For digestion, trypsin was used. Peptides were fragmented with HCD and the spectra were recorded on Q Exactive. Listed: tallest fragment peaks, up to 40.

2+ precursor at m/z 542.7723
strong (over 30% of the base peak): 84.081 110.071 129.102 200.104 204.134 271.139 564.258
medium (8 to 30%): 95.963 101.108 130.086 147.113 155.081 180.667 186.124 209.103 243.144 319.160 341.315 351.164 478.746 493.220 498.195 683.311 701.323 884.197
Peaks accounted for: 147.113 [y1 +K], 204.134 [y2 +G], 319.160 [y3 +D], 493.220 [y5 +SS], 564.258 [y6 +A], 701.323 [y7 +H], 351.164 [y7^2], 478.746 [y10^2 +AAL], 200.104 [b3 +AGA], 271.139 [b4 +A], 129.102 [y1-H2O], 130.086 [y1-NH3], 186.124 [y2-H2O], 683.311 [y7-H2O], 243.144 [a4], 209.103 [int HA], 84.081 [imm(K-NH3)], 101.108 [imm(K)], 110.071 [imm(H)]
Sequences that fit:
- AGAALHASSDGK | 99%
Mods: none; Molecular formula: C44H73N15O17; Monoisotopic mass: 1083.5309 Da; Precursor error: -0.8 ppm; Explained intensity: 87%; Cleavages seen: 9 of 11; Residues whose order the peaks leave open: A1-G2